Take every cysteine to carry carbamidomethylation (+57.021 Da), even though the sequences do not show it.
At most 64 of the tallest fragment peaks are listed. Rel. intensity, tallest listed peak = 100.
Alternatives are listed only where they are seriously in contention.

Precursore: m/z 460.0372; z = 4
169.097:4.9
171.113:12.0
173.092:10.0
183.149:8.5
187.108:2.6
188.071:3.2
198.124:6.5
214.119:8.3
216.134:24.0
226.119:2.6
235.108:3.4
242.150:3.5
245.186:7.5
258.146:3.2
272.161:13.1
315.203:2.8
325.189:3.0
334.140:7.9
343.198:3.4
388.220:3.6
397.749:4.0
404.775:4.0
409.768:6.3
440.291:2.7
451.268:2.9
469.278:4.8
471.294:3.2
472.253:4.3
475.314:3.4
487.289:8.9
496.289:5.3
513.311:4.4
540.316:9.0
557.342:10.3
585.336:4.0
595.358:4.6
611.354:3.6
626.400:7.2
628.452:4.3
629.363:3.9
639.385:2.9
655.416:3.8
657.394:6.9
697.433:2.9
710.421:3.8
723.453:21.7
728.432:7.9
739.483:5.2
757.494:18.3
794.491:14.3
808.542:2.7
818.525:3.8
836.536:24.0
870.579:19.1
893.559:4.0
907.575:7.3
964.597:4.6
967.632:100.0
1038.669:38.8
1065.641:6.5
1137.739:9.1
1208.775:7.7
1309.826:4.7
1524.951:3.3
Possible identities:
  AAAVSKTAVAPIERVKLL - near certain
Modified residues: none
Chemical formula: C83H149N23O23
Precursor mass error: +0.0 ppm
Intensity explained: 66%
Bonds covered: 11 of 17
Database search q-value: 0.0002
Precursor neutral mass: 1836.120 Da
Peptide ends: one end was not made by the enzyme
Ions assigned: {"169.10": "int(AP)", "171.11": "int(AV)", "173.09": "int(TA)", "187.11": "int(VS)", "198.12": "int(SK-H2O)", "214.12": "b3", "216.13": "int(SK)", "242.15": "int(AAV)", "245.19": "y2", "258.15": "int(AVS)", "272.16": "int(TAV)", "315.20": "int(VSK)", "343.20": "int(TAVA)", "388.22": "int(SKTA)", "475.31": "y8-H2O^2", "496.29": "int(PIER)", "513.31": "int(ERVK)", "595.36": "int(PIERV)", "611.35": "b7-H2O", "628.45": "y5", "629.36": "b7", "655.42": "y12^2", "723.45": "int(PIERVK)", "739.48": "y6-H2O", "757.49": "y6", "870.58": "y7", "967.63": "y8", "1038.67": "y9", "1137.74": "y10", "1208.78": "y11", "1309.83": "y12", "1524.95": "y14"}

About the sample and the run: Sampled organism(s): Caenorhabditis elegans. The sample: strain: syp-4::ha(ie29); gfp::cosa-1(meIs8); genotype: HA-tagged SYP-4, GFP-tagged COSA-1; material: meiotic nuclei from germline; time: young adult (48 hours after L1); medium: peptone-enriched nematode growth medium with E. coli OP50; treatment: bait: anti-HA antibody (SYP-4::HA); extract: anti-HA immunoprecipitation, in-gel digestion. The proteins had been digested by chymotrypsin.